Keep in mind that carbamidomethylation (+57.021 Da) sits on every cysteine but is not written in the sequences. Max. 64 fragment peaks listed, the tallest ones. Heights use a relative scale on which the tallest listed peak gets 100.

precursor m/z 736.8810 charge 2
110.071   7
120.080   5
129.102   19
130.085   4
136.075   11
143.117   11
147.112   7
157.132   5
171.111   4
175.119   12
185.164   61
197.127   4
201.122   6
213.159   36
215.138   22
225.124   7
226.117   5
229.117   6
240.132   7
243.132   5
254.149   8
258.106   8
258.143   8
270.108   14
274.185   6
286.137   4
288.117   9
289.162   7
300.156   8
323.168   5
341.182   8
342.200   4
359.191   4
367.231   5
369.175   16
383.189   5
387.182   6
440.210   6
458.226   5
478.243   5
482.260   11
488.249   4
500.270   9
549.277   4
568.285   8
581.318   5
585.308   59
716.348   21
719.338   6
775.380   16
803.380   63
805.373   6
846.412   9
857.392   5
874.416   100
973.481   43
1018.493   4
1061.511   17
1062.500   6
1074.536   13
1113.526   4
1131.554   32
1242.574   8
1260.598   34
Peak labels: y1+ at 175.119, y3+ at 289.162, y6+ at 585.308, y7+ at 716.348, y8+ at 803.380, y9+ at 874.416, y10+ at 973.481, y11+ at 1074.536, y12+ at 1131.554, y13+ at 1260.598, b2+ at 213.159, b3+ at 342.200, b5+ at 500.270, y6-NH3+ at 568.285, y9-NH3+ at 857.392, y10-H2O++ at 478.243, y13-H2O+ at 1242.574, b5-H2O+ at 482.260, a2+ at 185.164, int(VA-CO) at 143.117, int(VA) at 171.111, int(TV) at 201.122, int(VE) at 229.117, int(GTV-H2O) at 240.132, int(GTV) at 258.143, int(EGT-H2O) at 270.108, int(VEG) at 286.137, int(EGT) at 288.117, int(TVAS) at 359.191
Plausible peptides:
1. LVEGTVASMPAQGGR, secure
Modified residues: none; Formula: C61H105N19O21S; Calculated mass: 1471.7453 Da; Mass error: +1.4 ppm; Backbone bonds with an ion: 10 of 14; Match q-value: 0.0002; Observed mass: 1471.747 Da

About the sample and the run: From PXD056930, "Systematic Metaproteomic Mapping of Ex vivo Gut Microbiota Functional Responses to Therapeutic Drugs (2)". The sample: organism: human gut metagenome; material: feces (ex vivo cultured gut microbiota). The peptides result from digestion with trypsin. The instrument in this experiment was Orbitrap Exploris 480; ions were fragmented by HCD.